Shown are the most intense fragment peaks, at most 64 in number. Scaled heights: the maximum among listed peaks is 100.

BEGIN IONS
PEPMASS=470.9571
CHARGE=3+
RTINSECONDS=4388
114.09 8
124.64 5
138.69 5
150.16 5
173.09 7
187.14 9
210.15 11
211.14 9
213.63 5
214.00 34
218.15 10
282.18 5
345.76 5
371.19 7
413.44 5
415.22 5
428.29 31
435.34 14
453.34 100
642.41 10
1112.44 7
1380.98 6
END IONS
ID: ATIEQLLTIPLAK (fairly confident, 90%)
PTMs: none
Calculated monoisotopic mass: 1409.8494 Da
Error: +0.1 ppm
Bonds covered: 5 of 12
Source protein: Malate synthase G (glcB, P9WK17)
Protein positions: 573-585
Protein's organism: Mycobacterium tuberculosis
Neutral mass: 1409.849 Da
Interpreted peaks: [(173.09, "b2+"), (218.15, "y2+"), (282.18, "internal PLA"), (415.22, "b4+"), (428.29, "y4+"), (642.41, "y6+")]

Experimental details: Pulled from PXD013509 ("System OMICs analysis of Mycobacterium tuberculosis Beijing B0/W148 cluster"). Sample species: Mycobacterium tuberculosis. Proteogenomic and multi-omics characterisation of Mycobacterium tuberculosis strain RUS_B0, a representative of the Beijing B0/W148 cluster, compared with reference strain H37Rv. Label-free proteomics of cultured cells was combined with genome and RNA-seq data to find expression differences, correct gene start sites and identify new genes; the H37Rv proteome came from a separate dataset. Cells grown statically in Middlebrook 7H9 with OADC, bead-beating lysis, SDS/DTT, 1D SDS-PAGE, in-gel trypsin digestion (fractionated or total load), C18 cleanup; nano-LC C18 with Q Exactive HF, data-dependent top-25 HCD. Recorded for this sample: material: cells; medium: Middlebrook 7H9 with OADC; extract: whole-cell lysate, in-gel trypsin digest. Peptides were produced with trypsin as the protease.